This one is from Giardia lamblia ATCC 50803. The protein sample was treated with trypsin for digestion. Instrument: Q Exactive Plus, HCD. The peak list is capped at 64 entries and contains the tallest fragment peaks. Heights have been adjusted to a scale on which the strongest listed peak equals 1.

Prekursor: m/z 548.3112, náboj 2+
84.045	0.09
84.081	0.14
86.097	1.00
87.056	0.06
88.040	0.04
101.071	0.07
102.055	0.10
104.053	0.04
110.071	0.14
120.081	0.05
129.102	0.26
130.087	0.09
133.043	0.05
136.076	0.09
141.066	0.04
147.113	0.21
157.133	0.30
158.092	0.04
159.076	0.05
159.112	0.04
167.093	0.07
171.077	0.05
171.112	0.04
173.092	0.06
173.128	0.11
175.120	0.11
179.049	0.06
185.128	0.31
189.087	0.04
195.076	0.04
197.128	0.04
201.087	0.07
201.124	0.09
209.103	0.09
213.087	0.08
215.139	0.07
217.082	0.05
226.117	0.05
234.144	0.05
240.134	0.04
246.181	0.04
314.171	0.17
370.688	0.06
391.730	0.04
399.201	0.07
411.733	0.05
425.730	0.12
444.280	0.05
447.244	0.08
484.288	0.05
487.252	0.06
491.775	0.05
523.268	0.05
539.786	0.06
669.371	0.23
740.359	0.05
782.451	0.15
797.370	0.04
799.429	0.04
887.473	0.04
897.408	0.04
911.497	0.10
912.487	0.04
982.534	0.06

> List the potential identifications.
LAELGQTHVK
P(correct): 99%

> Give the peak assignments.
Imm-E-H2O (84.045), Imm-K-NH3 (84.081), Imm-L/I (86.097), Imm-Q (101.071), Imm-E (102.055), Imm-H (110.071), y(1)-H2O (129.102), y(1)-NH3 (130.087), y(1) (147.113), a(2) (157.133), internal LG (171.112), internal AE-CO (173.092), b(2) (185.128), internal AE (201.087), y(2) (246.181), b(3) (314.171), y(7)^2 (391.730), y(8)-H2O^2 (447.244), y(4) (484.288), y(6) (669.371), y(7) (782.451), y(8) (911.497), y(9) (982.534)

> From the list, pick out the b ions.
b2 and b3.

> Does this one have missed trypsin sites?
Missed cleavages: none.